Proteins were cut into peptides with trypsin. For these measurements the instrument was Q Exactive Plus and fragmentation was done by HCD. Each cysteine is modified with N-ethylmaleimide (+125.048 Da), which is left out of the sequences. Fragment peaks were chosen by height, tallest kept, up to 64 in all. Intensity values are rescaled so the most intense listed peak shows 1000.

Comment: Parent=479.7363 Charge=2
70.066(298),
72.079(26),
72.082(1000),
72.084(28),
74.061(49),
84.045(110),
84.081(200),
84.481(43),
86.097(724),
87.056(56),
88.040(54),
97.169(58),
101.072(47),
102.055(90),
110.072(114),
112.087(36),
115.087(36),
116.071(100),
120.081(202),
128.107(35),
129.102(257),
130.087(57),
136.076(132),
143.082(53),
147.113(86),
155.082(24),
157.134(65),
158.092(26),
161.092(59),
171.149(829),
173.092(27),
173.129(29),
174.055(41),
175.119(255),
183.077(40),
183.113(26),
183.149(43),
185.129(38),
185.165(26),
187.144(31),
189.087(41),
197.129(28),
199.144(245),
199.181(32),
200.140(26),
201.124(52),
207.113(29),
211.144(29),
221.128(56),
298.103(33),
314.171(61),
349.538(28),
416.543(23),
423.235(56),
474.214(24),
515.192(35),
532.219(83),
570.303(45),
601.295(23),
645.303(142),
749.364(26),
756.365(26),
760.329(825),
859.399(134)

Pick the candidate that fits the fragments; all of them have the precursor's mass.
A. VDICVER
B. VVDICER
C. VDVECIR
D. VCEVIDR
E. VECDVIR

VVDICER, choice B.

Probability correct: 0.99
Annotation: imm. V at 72.08, imm. E-H2O at 84.05, imm. L/I at 86.10, imm. D at 88.04, imm. E at 102.06, imm. R-NH3 at 112.09, y1-NH3+ at 158.09, a2+ at 171.15, y1+ at 175.12, b2+ at 199.14, b3+ at 314.17, y3-NH3+ at 515.19, y3+ at 532.22, y4+ at 645.30, y5+ at 760.33, y6+ at 859.40